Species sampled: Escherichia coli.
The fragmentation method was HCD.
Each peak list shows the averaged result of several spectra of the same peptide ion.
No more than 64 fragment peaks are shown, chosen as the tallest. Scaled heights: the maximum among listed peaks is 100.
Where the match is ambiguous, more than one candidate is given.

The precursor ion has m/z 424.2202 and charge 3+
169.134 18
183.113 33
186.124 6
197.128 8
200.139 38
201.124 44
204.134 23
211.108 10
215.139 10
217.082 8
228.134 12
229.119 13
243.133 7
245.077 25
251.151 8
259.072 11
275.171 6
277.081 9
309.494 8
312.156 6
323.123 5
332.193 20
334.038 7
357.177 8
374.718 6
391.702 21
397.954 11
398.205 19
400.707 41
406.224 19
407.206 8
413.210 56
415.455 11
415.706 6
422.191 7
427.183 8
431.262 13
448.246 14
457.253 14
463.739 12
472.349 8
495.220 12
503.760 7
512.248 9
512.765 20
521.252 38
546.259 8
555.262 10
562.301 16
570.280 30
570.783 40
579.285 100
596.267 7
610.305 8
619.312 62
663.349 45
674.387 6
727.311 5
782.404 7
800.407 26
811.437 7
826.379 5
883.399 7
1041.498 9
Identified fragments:
  204.13 y2 +GK
  275.17 y3 +A
  332.19 y4 +G
  431.26 y5 +V
  562.30 y6 +M
  663.35 y7 +T
  800.41 y8 +H
  400.71 y8++
  457.25 y9++ +L
  579.29 y11++ +DE
  229.12 b2 +ID
  186.12 y2-H2O
  782.40 y8-H2O
  391.70 y8-H2O++
  448.25 y9-H2O++
  512.77 y10-H2O++
  570.28 y11-H2O++
  211.11 b2-H2O
  201.12 a2
  215.14 internal EL-CO
  217.08 internal DE-CO
  228.13 internal VGA
  243.13 internal EL
  245.08 internal DE
  251.15 internal LH
  495.22 internal DELH
  570.78 y11-H2O++ 13C
Candidates, best first:
1. IDELHTMVGAGK | 99%
Modified residues: none
Formula: C54H91N15O18S
Calculated mass: 1269.6387 Da
Explained intensity: 54%
Backbone bonds with an ion: 10 of 11
Source protein: Chaperone protein ClpB (clpB, P63284)
Location: 277-288
Order taken from the database: G11-K12